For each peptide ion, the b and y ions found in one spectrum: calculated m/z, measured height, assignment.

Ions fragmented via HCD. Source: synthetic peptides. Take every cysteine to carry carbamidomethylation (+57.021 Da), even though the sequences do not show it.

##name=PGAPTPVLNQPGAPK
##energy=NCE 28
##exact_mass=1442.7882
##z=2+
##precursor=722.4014
ion 147.113: 232 <y1>
ion 155.081: 426 <b2>
ion 226.119: 892 <b3>
ion 244.166: 772 <y2>
ion 323.171: 119 <b4>
ion 372.224: 85 <y4>
ion 424.219: 327 <b5>
ion 469.277: 394 <y5>
ion 510.795: 910 <y10(2+)>
ion 561.319: 114 <y11(2+)>
ion 609.846: 653 <y12(2+)>
ion 620.340: 114 <b7>
ion 645.364: 290 <y13(2+)>
ion 711.378: 314 <y7>
ion 824.462: 273 <y8>
ion 975.526: 200 <b10>
ion 1020.584: 1000 <y10>
ion 1200.637: 218 <b13>
ion 1218.684: 471 <y12>
END

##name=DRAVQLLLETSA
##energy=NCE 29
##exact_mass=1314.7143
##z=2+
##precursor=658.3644
ion 177.087: 445 <y2>
ion 272.135: 16 <b2>
ion 278.135: 286 <y3>
ion 342.195: 156 <b6(2+)>
ion 343.172: 17 <b3>
ion 398.737: 502 <b7(2+)>
ion 407.177: 89 <y4>
ion 442.241: 95 <b4>
ion 455.279: 346 <b8(2+)>
ion 519.801: 127 <b9(2+)>
ion 520.261: 52 <y5>
ion 570.299: 215 <b5>
ion 613.841: 10 <b11(2+)>
ion 633.345: 18 <y6>
ion 683.383: 447 <b6>
ion 746.429: 7 <y7>
ion 796.468: 1000 <b7>
ion 909.552: 613 <b8>
ion 1038.594: 596 <b9>
ion 1139.642: 178 <b10>
END

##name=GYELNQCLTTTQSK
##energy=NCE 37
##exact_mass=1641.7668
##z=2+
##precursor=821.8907
ion 147.113: 80 <y1>
ion 221.092: 1000 <b2>
ion 234.145: 335 <y2>
ion 350.135: 357 <b3>
ion 362.203: 172 <y3>
ion 463.251: 380 <y4>
ion 564.299: 335 <y5>
ion 577.262: 31 <b5>
ion 665.346: 415 <y6>
ion 705.320: 34 <b6>
ion 778.430: 216 <y7>
ion 938.461: 237 <y8>
ion 1066.520: 77 <y9>
ion 1180.563: 106 <y10>
ion 1293.647: 31 <y11>
ion 1422.689: 7 <y12>
END

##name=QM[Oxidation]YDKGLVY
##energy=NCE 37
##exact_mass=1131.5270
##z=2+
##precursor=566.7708
ion 182.081: 1000 <y1>
ion 276.101: 109 <b2>
ion 281.150: 267 <y2>
ion 370.158: 14 <b6(2+)>
ion 476.234: 30 <b8(2+)>
ion 554.192: 65 <b4>
ion 579.350: 50 <y5>
ion 694.377: 22 <y6>
ion 739.308: 79 <b6>
ion 852.392: 90 <b7>
ion 857.440: 75 <y7>
END

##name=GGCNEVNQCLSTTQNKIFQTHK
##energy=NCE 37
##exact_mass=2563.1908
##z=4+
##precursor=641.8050
ion 115.050: 236 <b2>
ion 147.113: 410 <y1>
ion 275.081: 535 <b3>
ion 284.172: 603 <y2>
ion 385.219: 473 <y3>
ion 389.124: 126 <b4>
ion 508.288: 77 <y8(2+)>
ion 513.278: 253 <y4>
ion 518.166: 482 <b5>
ion 572.317: 94 <y9(2+)>
ion 617.235: 261 <b6>
ion 622.841: 382 <y10(2+)>
ion 660.346: 811 <y5>
ion 673.365: 317 <y11(2+)>
ion 716.881: 1000 <y12(2+)>
ion 731.278: 49 <b7>
ion 773.423: 945 <y13(2+)>
ion 773.430: 945 <y6>
ion 853.438: 225 <y14(2+)>
ion 859.336: 71 <b8>
ion 901.525: 151 <y7>
ion 1015.568: 300 <y8>
ion 1019.367: 43 <b9>
ion 1143.627: 86 <y9>
ion 1244.675: 112 <y10>
ion 1345.722: 75 <y11>
ion 1432.754: 69 <y12>
END

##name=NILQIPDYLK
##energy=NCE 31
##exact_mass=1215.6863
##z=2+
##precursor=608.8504
ion 147.113: 42 <y1>
ion 228.134: 581 <b2>
ion 260.197: 38 <y2>
ion 318.174: 7 <y5(2+)>
ion 341.218: 192 <b3>
ion 423.260: 112 <y3>
ion 469.277: 64 <b4>
ion 495.287: 18 <y8(2+)>
ion 538.287: 25 <y4>
ion 582.361: 23 <b5>
ion 635.340: 1000 <y5>
ion 748.424: 430 <y6>
ion 876.483: 283 <y7>
ion 989.567: 939 <y8>
END

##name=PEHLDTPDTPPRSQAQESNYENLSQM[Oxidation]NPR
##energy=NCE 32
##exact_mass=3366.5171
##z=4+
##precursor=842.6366
ion 175.119: 82 <y1>
ion 227.103: 32 <b2>
ion 272.172: 409 <y2>
ion 331.158: 30 <y5(2+)>
ion 364.162: 226 <b3>
ion 374.674: 75 <y6(2+)>
ion 386.215: 218 <y3>
ion 431.216: 42 <y7(2+)>
ion 453.204: 56 <b8(2+)>
ion 477.246: 146 <b4>
ion 488.237: 25 <y8(2+)>
ion 503.727: 109 <b9(2+)>
ion 524.586: 9 <b14(3+)>
ion 533.250: 293 <y4>
ion 548.266: 38 <b15(3+)>
ion 552.254: 15 <b10(2+)>
ion 552.759: 14 <y9(2+)>
ion 590.952: 28 <b16(3+)>
ion 592.273: 303 <b5>
ion 633.966: 40 <b17(3+)>
ion 634.290: 52 <y10(2+)>
ion 661.309: 324 <y5>
ion 662.977: 17 <b18(3+)>
ion 678.831: 14 <b12(2+)>
ion 693.320: 295 <b6>
ion 722.347: 17 <b13(2+)>
ion 748.341: 1000 <y6>
ion 755.345: 151 <b20(3+)>
ion 755.682: 197 <y19(3+)>
ion 786.376: 76 <b14(2+)>
ion 790.373: 15 <b7>
ion 821.895: 218 <b15(2+)>
ion 836.374: 19 <b22(3+)>
ion 861.425: 209 <y7>
ion 874.069: 47 <b23(3+)>
ion 885.924: 298 <b16(2+)>
ion 905.400: 191 <b8>
ion 950.445: 241 <b17(2+)>
ion 964.434: 22 <y25(3+)>
ion 975.468: 366 <y8>
ion 993.961: 113 <b18(2+)>
ion 1006.442: 173 <y17(2+)>
ion 1006.448: 173 <b9>
ion 1050.983: 389 <b19(2+)>
ion 1104.510: 177 <y9>
ion 1132.514: 108 <b20(2+)>
ion 1133.019: 115 <y19(2+)>
ion 1197.036: 91 <b21(2+)>
ion 1254.057: 89 <b22(2+)>
ion 1267.574: 45 <y10>
ion 1310.599: 17 <b23(2+)>
END

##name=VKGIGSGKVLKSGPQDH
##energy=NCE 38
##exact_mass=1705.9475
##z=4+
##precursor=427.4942
ion 156.077: 1000 <y1>
ion 228.171: 35 <b2>
ion 248.611: 95 <y4(2+)>
ion 271.104: 266 <y2>
ion 277.122: 21 <y5(2+)>
ion 285.192: 38 <b3>
ion 364.227: 16 <b8(2+)>
ion 384.685: 59 <y7(2+)>
ion 398.276: 19 <b4>
ion 399.162: 51 <y3>
ion 418.226: 11 <y12(3+)>
ion 437.233: 13 <y13(3+)>
ion 441.227: 26 <y8(2+)>
ion 455.298: 20 <b5>
ion 490.762: 18 <y9(2+)>
ion 496.215: 199 <y4>
ion 542.330: 113 <b6>
ion 553.237: 210 <y5>
ion 583.320: 20 <y11(2+)>
ion 599.351: 55 <b7>
ion 626.836: 13 <y12(2+)>
ion 640.269: 361 <y6>
ion 655.347: 99 <y13(2+)>
ion 727.446: 20 <b8>
ion 740.399: 8 <y15(2+)>
ion 768.363: 149 <y7>
ion 881.448: 123 <y8>
ion 980.516: 54 <y9>
END

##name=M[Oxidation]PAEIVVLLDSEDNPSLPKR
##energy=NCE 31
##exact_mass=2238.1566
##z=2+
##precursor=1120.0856
ion 175.119: 380 <y1>
ion 316.133: 241 <b3>
ion 400.267: 671 <y3>
ion 445.175: 886 <b4>
ion 558.259: 771 <b5>
ion 657.328: 679 <b6>
ion 697.436: 390 <y6>
ion 756.396: 614 <b7>
ion 811.478: 478 <y7>
ion 869.480: 450 <b8>
ion 926.505: 167 <y8>
ion 998.042: 183 <y18(2+)>
ion 1055.548: 182 <y9>
ion 1097.591: 178 <b10>
ion 1142.580: 354 <y10>
ion 1257.607: 819 <y11>
ion 1370.691: 979 <y12>
ion 1483.775: 1000 <y13>
ion 1582.844: 709 <y14>
ion 1681.912: 707 <y15>
END